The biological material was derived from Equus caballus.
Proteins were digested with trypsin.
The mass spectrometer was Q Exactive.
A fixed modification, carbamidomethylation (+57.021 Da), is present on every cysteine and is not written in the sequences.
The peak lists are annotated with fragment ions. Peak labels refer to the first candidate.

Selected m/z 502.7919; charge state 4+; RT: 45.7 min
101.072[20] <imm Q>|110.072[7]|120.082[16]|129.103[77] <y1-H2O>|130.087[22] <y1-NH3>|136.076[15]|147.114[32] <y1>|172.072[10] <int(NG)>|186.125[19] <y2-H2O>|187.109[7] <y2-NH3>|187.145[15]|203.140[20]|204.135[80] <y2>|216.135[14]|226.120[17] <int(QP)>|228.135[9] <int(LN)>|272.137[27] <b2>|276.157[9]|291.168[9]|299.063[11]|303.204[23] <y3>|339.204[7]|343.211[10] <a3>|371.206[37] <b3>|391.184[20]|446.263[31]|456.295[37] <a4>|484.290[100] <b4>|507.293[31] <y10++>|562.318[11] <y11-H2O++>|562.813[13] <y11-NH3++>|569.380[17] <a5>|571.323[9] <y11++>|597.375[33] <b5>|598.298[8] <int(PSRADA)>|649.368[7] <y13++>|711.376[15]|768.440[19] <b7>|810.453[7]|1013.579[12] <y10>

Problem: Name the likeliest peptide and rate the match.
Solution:
1. RDVLLNGVQPSRADALVGK | high

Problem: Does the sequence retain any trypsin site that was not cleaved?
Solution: 2: after R1 and R12.